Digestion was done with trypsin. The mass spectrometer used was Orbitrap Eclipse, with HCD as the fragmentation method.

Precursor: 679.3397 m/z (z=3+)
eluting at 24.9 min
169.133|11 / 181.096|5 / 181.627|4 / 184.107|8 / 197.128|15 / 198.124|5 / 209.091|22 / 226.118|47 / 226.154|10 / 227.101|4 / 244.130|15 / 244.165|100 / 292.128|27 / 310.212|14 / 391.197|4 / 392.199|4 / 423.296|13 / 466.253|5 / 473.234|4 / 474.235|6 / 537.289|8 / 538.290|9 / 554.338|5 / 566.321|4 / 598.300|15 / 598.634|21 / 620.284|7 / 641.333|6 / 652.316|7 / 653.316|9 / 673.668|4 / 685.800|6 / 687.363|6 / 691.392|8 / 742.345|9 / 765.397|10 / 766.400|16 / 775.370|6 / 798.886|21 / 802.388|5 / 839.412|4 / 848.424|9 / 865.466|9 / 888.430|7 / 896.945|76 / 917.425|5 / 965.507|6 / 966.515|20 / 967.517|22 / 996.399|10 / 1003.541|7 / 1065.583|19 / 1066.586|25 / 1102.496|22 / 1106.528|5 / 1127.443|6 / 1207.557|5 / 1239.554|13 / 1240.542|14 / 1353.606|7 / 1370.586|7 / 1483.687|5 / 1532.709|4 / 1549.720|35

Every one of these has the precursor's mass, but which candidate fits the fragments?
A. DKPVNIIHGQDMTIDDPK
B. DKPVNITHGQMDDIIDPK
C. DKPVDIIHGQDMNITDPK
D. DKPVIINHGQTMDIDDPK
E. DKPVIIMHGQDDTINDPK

The answer is E, DKPVIIMHGQDDTINDPK.

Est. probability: 99%
Peak assignments:
  244.165 y2+
  473.234 y4+
  687.363 y6+
  802.388 y7+
  917.425 y8+
  1102.496 y10+
  1239.554 y11+
  620.284 y11++
  1370.586 y12+
  685.800 y12++
  1483.687 y13+
  742.345 y13++
  798.886 y14++
  848.424 y15++
  598.300 y16+++
  244.130 b2+
  839.412 b15++
  896.945 b16++
  226.154 y2-H2O+
  226.118 b2-H2O+
  227.101 b2-NH3+
  888.430 b16-NH3++
  673.668 precursor-NH3+++
  169.133 PV-CO internal
  197.128 PV internal
  310.212 PVI internal
  423.296 PVII internal
  554.338 PVIIM internal
  691.392 PVIIMH internal
  598.634 y16+++ iso1